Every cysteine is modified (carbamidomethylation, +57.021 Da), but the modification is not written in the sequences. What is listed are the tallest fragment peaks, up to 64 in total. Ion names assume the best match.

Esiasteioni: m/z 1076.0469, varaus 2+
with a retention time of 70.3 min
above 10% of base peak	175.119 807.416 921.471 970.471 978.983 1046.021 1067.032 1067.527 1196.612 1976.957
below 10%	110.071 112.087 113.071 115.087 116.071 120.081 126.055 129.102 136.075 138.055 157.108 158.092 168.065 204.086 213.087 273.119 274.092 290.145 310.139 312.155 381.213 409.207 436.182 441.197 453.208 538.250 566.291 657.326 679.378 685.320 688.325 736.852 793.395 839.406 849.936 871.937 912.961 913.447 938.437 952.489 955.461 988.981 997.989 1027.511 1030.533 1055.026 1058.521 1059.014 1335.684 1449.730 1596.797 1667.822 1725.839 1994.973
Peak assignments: y1 +R = 175.119, y2 +D = 290.145, y3 +Y = 453.208, y4 +L = 566.291, y5 +I = 679.378, y6 +C = 839.406, y7 +L = 952.489, y9 +PF = 1196.612, y12++ +FNR = 807.416, y13++ +E = 871.937, y14++ +V = 921.471, y15++ +D = 978.983, y16++ +P = 1027.511, b3 +PPD = 310.139, b4 +V = 409.207, b5 +E = 538.250, b6 +F = 685.320, b8 +NR = 955.461, b12++ = 736.852, b13++ +I = 793.395, b14++ +L = 849.936, b16 +YD = 1976.957, b16++ = 988.981, y1-H2O = 157.108, y1-NH3 = 158.092, y2-NH3 = 273.119, y3-NH3 = 436.182, y10-NH3 = 1335.684, y11-NH3 = 1449.730, y12-NH3 = 1596.797, y13-NH3 = 1725.839, y14-NH3++ = 912.961, y15-NH3++ = 970.471, b8-NH3 = 938.437, a4 = 381.213, a6 = 657.326, p-H2O++ = 1067.032, p-NH3++ = 1067.527, internal PD = 213.087, internal PDV = 312.155, internal PDVE = 441.197, immonium R-NH3 = 112.087, immonium F = 120.081, immonium Y = 136.075
Possible identities:
#1 PPDVEFNRPFLCILYDR (prob. 90%)
Modifications: only the fixed ones
Error: +8.1 ppm
Explained intensity: 86%
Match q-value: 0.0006
Protein match: Alpha-1-antiproteinase (SERPINA1, P34955)
Residues: 383-399
Organism: Bos taurus
Precursor neutral mass: 2150.079 Da

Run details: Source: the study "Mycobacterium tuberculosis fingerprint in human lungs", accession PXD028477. Organisms in this study: Homo sapiens and Mycobacterium tuberculosis H37Rv. Experimental condition: material: exhaled breath condensate; extract: total protein, trypsin digest. enzyme=trypsin. The peptides were measured on Q Exactive HF-X.